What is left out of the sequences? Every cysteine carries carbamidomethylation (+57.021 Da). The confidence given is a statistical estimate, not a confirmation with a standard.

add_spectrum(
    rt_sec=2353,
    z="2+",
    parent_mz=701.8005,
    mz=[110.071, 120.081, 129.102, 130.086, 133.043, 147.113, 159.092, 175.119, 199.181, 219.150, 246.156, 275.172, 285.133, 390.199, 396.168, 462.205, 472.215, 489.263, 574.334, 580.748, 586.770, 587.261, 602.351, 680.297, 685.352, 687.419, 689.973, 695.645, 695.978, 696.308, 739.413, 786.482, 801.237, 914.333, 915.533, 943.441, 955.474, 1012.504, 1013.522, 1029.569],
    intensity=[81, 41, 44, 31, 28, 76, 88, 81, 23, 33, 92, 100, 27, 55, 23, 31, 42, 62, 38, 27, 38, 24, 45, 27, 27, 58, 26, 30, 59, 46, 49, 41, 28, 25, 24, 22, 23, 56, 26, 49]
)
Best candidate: DDCGSEHLVDGAK
Assignment confidence: confident, 99%
Next best: none
Elemental formula: C55H87N17O24S
Error: +2.4 ppm
Intensity explained: 42%
Backbone bonds with an ion: 9 of 12
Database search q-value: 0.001
Neutral mass: 1401.586 Da
Cleavage: one end was not made by the enzyme
Residues whose order the peaks leave open: S5-E6, G11-A12
Labelled peaks: 275.172 y3, 110.071 immonium H, 147.113 y1, 489.263 y5, 1012.504 y10, 390.199 y4, 739.413 y7, 602.351 y6, 129.102 y1-H2O, 586.770 y11(2+), 130.086 y1-NH3, 133.043 immonium C(cam), 801.237 b7, 914.333 b8, 955.474 y9

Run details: The sample analysed here came from Bos taurus. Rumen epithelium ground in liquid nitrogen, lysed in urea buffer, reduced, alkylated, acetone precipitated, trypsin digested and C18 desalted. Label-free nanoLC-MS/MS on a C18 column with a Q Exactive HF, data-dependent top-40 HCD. Experimental condition: strain: Holstein; material: rumen epithelium. Protease for the digest: trypsin. Instrument used: Q Exactive HF. Fragmentation used: HCD.